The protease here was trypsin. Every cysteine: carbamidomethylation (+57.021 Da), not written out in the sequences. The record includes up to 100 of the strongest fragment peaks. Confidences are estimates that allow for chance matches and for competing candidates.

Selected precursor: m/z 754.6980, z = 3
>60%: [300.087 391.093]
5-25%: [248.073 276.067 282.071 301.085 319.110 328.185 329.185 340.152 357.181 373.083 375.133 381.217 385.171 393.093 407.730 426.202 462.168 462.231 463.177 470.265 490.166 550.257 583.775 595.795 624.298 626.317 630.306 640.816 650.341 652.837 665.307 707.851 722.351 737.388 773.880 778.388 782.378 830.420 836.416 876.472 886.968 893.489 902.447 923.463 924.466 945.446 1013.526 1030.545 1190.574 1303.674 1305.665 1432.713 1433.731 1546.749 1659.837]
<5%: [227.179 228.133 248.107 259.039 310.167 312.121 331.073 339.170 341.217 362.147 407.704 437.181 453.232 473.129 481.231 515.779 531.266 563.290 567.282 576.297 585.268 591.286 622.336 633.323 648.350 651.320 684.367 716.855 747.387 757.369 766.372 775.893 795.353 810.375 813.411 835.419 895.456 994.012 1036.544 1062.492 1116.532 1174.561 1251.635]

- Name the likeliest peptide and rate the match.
  DCDVIINELCHRLGGEYAK (high, 99%)

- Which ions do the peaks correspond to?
  248.073 (a2+), 276.067 (b2+), 339.170 (internal-INE-H2O), 357.181 (internal-INE), 373.083 (b3-H2O+), 375.133 (internal-CDV), 381.217 (y3+), 391.093 (b3+), 462.168 (a4+), 470.265 (internal-IINE), 490.166 (b4+), 515.779 (y9++), 550.257 (y5-NH3+), 567.282 (y5+), 595.795 (y10++), 624.298 (y6+), 707.851 (y12-H2O++), 716.855 (y12++), 737.388 (y7+), 773.880 (y13++), 830.420 (y14++), 876.472 (y8-NH3+), 886.968 (y15++), 893.489 (y8+), 994.012 (y17++), 1013.526 (y9-NH3+), 1030.545 (y9+), 1190.574 (y10+), 1303.674 (y11+), 1432.713 (y12+), 1546.749 (y13+), 1659.837 (y14+)